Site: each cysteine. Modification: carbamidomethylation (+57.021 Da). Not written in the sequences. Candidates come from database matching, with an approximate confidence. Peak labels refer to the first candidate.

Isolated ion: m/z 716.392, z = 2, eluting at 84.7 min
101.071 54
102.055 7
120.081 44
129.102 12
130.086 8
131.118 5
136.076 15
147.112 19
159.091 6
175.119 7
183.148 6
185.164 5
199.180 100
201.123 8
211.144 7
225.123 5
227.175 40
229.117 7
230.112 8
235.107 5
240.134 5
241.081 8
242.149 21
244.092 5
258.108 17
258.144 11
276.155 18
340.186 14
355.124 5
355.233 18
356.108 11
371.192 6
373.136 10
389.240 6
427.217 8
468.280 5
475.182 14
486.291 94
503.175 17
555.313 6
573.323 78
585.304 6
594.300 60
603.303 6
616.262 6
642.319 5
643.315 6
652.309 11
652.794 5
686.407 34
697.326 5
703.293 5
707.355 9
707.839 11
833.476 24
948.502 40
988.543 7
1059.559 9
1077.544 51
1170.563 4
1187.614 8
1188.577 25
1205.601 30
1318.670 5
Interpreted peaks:
| m/z | ion |
|---|---|
| 147.112 | y1 |
| 276.155 | y2 |
| 389.240 | y3 |
| 486.291 | y4 |
| 573.323 | y5 |
| 686.407 | y6 |
| 833.476 | y7 |
| 948.502 | y8 |
| 1077.544 | y9 |
| 1205.601 | y10 |
| 603.303 | y10^2 |
| 227.175 | b2 |
| 355.233 | b3 |
| 129.102 | y1-H2O |
| 130.086 | y1-NH3 |
| 258.144 | y2-H2O |
| 468.280 | y4-H2O |
| 555.313 | y5-H2O |
| 1188.577 | y10-NH3 |
| 594.300 | y10-H2O^2 |
| 199.180 | a2 |
| 183.148 | int. PL-CO |
| 201.123 | int. LS |
| 211.144 | int. PL |
| 230.112 | int. QE-CO |
| 242.149 | int. LQ |
| 258.108 | int. QE |
| 340.186 | int. PLE |
| 355.124 | int. QED-H2O |
| 371.192 | int. LQE |
| 373.136 | int. QED |
| 427.217 | int. SPLE |
| 101.071 | Imm-Q |
| 102.055 | Imm-E |
| 120.081 | Imm-F |
Rank 1: LLQEDFLSPLEK
Match probability: 99%
Modifications: none; Molecular formula: C66H106N14O21; Calculated mass: 1430.7657 Da; Matched intensity: 81%; Observed mass: 1430.769 Da

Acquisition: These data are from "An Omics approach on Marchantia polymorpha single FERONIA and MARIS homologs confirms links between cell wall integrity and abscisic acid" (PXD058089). Sample origin: Marchantia polymorpha. Sample conditions: run type: fraction series; material: thallus with rhizoids; pooled conditions: Tak-1, Tak-2, Mpfer-1, Mpmri-1; extract: strong cation exchange fractionation; fraction: SCX fraction 7. The sample was digested using trypsin. MS2 spectra: HCD, acquired on Q Exactive Plus.